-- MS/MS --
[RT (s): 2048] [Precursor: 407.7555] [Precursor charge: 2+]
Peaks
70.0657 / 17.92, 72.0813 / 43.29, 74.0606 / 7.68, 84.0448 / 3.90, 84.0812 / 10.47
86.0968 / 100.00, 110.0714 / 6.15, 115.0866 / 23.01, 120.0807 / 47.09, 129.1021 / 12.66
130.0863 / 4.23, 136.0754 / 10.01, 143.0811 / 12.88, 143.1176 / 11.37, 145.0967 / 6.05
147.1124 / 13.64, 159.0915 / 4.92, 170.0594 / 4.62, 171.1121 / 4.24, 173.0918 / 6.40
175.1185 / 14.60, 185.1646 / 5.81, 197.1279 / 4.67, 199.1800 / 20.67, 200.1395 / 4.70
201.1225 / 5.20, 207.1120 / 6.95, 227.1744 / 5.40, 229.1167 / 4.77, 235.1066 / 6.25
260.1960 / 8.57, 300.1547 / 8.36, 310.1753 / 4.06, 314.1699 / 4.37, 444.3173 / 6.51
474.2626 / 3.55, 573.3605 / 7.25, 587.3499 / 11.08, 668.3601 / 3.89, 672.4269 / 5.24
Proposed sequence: EVAALIAK
Confidence: about even, 60%
Precursor neutral mass: 813.496 Da
Annotation: 72.08 [immonium V], 84.04 [immonium E-H2O], 84.08 [immonium K-NH3], 86.10 [immonium L/I], 129.10 [y1-H2O], 130.09 [y1-NH3], 147.11 [y1], 200.14 [y2-H2O], 201.12 [a2], 229.12 [b2], 300.15 [b3], 444.32 [y4]

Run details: Origin (species): Phaeodactylum tricornutum. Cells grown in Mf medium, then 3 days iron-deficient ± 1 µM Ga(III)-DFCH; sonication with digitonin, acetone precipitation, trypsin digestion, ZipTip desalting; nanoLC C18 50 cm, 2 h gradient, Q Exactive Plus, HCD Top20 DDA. The sample: material: cells. Digestion: trypsin. The measurements were made on Q Exactive Plus.